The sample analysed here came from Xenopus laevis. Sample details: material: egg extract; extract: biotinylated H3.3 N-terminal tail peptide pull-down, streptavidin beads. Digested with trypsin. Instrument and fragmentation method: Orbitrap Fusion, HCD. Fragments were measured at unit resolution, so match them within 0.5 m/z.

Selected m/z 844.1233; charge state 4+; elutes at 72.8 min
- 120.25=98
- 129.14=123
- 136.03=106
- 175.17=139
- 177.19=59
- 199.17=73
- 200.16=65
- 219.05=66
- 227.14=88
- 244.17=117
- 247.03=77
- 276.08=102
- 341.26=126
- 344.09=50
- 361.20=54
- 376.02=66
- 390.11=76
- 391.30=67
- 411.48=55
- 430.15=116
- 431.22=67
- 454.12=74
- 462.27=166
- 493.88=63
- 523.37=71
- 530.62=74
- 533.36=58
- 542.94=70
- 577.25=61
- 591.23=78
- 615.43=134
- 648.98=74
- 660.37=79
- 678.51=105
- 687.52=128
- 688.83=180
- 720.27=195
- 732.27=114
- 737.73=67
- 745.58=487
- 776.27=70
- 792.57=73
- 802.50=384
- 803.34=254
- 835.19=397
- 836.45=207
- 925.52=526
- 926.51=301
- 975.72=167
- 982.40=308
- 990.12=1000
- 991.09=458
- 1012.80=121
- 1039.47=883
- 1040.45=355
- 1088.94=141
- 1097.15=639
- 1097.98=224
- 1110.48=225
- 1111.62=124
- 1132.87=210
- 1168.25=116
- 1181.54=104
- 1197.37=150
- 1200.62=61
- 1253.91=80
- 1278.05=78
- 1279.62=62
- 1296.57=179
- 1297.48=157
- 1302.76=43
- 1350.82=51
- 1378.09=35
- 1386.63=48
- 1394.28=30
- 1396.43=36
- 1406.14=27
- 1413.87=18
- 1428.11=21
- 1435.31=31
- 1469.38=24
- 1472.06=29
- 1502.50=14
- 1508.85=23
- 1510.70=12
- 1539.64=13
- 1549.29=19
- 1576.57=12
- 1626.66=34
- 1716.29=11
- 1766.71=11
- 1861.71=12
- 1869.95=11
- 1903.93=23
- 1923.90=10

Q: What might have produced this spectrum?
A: RTGDQEERQEFINMDEVDAAGFDEEWTR [99%]

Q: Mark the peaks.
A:
175.17	y1
276.08	y2
462.27	y3
720.27	y5
835.19	y6
982.40	y7
1039.47	y8
1110.48	y9
1181.54	y10
1296.57	y11
648.98	y11(2+)
430.15	b4
344.09	b6(2+)
615.43	b10(2+)
688.83	b11(2+)
745.58	b12(2+)
802.50	b13(2+)
925.52	b15(2+)
990.12	b16(2+)
1097.15	b18(2+)
1132.87	b19(2+)
1168.25	b20(2+)
129.14	a1
120.25	Imm-F
1040.45	y8 isotope
1111.62	y9 isotope
1297.48	y11 isotope